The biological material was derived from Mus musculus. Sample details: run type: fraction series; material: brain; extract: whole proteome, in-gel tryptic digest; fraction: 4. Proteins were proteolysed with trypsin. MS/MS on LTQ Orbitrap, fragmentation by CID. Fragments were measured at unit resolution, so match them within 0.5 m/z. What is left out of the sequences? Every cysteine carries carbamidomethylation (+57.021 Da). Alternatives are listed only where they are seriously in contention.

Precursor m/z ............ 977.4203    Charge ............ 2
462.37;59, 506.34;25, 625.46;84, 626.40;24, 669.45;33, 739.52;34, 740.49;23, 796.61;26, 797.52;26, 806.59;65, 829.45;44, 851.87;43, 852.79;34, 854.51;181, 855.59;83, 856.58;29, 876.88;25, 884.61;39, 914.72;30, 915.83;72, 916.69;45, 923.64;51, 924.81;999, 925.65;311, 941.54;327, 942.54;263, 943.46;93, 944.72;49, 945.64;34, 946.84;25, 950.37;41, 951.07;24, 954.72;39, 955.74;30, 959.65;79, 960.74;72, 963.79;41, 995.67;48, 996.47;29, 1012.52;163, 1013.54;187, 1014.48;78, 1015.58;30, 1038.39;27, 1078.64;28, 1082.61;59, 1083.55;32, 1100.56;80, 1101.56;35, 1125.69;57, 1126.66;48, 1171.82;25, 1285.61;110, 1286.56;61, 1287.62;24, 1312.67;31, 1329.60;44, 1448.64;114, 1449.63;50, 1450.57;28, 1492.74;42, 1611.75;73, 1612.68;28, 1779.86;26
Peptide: DAGVYYCLASNN[Deamidated]YGMVR (0.80); or DAGVYYCLASN[Deamidated]NYGMVR (0.20)
Localization is not certain.
Precursor neutral mass: 1952.826 Da
Matched peaks (first sequence):
ion	m/z
y(4)	462.37
b(5)	506.34
y(5)	625.46
y(5) isotope	626.40
b(6)	669.45
y(6)	740.49
y(13)^2	806.59
b(7)	829.45
y(7)	854.51
y(7) isotope	855.59
y(15)^2	884.61
y(8)	941.54
b(8)	942.54
b(8) isotope	943.46
y(9)	1012.52
b(9)	1013.54
b(9) isotope	1014.48
b(10)-H2O	1082.61
b(10)-H2O isotope	1083.55
b(10)	1100.56
b(10) isotope	1101.56
y(10)	1125.69
y(10) isotope	1126.66
y(11)	1285.61
y(11) isotope	1286.56
b(12)-NH3	1312.67
b(12)	1329.60
y(12)	1448.64
y(12) isotope	1449.63
b(13)	1492.74
y(13)	1611.75
y(13) isotope	1612.68
b(16)	1779.86